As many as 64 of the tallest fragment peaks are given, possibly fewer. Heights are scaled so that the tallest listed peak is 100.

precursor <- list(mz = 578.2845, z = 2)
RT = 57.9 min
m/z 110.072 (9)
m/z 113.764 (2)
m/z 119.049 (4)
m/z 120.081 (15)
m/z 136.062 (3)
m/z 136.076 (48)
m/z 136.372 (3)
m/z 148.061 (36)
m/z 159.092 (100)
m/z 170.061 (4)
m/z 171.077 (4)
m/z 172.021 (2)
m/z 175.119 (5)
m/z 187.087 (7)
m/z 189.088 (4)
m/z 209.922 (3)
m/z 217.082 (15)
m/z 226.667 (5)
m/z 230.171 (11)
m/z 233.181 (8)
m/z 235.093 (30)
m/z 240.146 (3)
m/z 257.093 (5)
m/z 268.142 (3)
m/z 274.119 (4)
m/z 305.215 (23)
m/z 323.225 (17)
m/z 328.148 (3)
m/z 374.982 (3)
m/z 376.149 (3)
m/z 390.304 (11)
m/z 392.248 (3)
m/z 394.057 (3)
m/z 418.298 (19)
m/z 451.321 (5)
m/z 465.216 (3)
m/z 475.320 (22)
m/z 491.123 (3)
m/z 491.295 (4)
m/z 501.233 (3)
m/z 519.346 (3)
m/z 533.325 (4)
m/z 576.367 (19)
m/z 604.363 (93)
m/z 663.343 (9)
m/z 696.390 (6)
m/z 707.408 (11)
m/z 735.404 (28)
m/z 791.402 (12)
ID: (+304.21)-LGEMWSE
ID confidence: 0.98
Calculated mass: 1154.5603 Da
Precursor mass error: -5.0 ppm
Matched intensity: 64%
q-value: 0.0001
Species: Homo sapiens
Precursor neutral mass: 1154.554 Da
Stretches of unproven order: none
Marked peaks:
- 148.061: y(1)
- 235.093: y(2)
- 418.298: b(1)
- 475.320: b(2)
- 604.363: b(3)
- 735.404: b(4)
- 217.082: y(2)-18
- 390.304: a(1)
- 576.367: a(3)
- 707.408: a(4)
- 274.119: int. WS
- 159.092: Imm-W
- 305.215: cleaved tag

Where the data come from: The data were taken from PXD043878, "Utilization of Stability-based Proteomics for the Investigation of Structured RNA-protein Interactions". Sample species: Homo sapiens. Recorded for this sample: strain: LNCaP; material: nuclear lysate. Digestion enzyme: trypsin. Setup: Orbitrap Exploris 480, HCD.